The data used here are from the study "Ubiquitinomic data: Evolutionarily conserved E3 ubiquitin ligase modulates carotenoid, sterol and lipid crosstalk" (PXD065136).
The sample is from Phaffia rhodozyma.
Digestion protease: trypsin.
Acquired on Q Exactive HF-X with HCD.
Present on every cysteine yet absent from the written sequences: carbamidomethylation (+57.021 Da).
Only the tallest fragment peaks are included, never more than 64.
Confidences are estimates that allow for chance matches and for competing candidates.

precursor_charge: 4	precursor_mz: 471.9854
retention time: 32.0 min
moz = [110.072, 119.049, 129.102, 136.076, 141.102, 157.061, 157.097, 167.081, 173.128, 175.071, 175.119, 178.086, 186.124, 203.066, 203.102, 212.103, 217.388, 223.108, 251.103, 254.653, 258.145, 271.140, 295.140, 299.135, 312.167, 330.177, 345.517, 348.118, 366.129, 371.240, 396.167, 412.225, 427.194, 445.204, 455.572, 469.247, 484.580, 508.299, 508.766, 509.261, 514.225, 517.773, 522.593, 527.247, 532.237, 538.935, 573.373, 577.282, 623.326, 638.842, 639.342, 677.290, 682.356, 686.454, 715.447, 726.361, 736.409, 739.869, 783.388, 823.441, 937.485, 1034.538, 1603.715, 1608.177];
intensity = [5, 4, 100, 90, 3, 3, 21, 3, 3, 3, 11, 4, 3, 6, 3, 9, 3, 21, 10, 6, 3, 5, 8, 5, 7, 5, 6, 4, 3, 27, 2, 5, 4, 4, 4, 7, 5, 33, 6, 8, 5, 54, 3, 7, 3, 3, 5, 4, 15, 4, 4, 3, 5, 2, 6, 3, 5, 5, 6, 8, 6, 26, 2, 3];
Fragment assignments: 110.072 [immonium H] | 129.102 [a2+] | 136.076 [immonium Y] | 157.097 [b2+] | 175.071 [int SD-CO] | 175.119 [y1+] | 186.124 [y3++] | 203.066 [int SD] | 212.103 [int PN] | 223.108 [int YS-CO] | 251.103 [int YS] | 254.653 [y4++] | 299.135 [int PNS] | 312.167 [y5++] | 330.177 [int SK(+114.04)] | 345.517 [y9+++] | 348.118 [int YSD-H2O] | 366.129 [int YSD] | 371.240 [y3+] | 412.225 [y7++] | 427.194 [int DSK(+114.04)-H2O] | 445.204 [int DSK(+114.04)] | 469.247 [y8++] | 508.299 [y4+] | 508.766 [y9-H2O++] | 509.261 [y9-NH3++] | 517.773 [y9++] | 522.593 [y13+++] | 527.247 [int PNSID] | 532.237 [int SDSK(+114.04)] | 623.326 [y5+] | 638.842 [y10++] | 639.342 [y10++ isotope] | 682.356 [y11++] | 736.409 [y6+] | 739.869 [y12++] | 783.388 [y13++] | 823.441 [y7+] | 937.485 [y8+] | 1034.538 [y9+]
Plausible peptides:
#1 GVYSDSK(+114.04)PNSIDHPVR: 99%
Modifications: a diglycine remnant of ubiquitin on K7
Molecular formula: C80H125N25O28
Theoretical neutral mass: 1883.9126 Da
Error: -0.0 ppm
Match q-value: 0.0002
Source protein: Purine-cytosine permease (A0A0F7SRS5)
Organism: Phaffia rhodozyma
Observed mass: 1883.912 Da